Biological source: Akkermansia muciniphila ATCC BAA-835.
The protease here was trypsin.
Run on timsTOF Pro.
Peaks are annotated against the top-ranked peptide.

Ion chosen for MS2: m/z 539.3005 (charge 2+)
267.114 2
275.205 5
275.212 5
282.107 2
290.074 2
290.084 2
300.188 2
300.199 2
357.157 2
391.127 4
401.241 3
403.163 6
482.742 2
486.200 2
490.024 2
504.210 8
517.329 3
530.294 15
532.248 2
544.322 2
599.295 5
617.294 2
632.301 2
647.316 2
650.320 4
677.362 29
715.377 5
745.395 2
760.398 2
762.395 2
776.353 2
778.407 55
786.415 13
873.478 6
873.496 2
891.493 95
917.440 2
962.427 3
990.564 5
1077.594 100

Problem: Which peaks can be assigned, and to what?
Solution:
275.205 → y2
300.188 → b3
391.127 → int. TC[Carbamidomethyl]E
401.241 → b4
403.163 → int. C[Carbamidomethyl]EL
504.210 → int. LTC[Carbamidomethyl]E
517.329 → y4
530.294 → precursor-H2O 2+
677.362 → y5
760.398 → y6-H2O
778.407 → y6
873.478 → y7-H2O
891.493 → y7
990.564 → y8
1077.594 → precursor

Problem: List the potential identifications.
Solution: SVLTC[Carbamidomethyl]ELKK
Probability: 0.99
Other possibilities: nothing close

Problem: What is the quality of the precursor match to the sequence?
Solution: Computed m/z 539.3023, giving -3.3 ppm error.

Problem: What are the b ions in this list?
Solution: b3 and b4.

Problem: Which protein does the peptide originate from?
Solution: DNA-directed RNA polymerase subunit beta' (rpoC, B2UQY1), residues 886 to 894.

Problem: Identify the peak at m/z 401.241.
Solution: m/z: 401.241 | Ion: b4 | Description: the first 4 residues (SVLT), charge 1+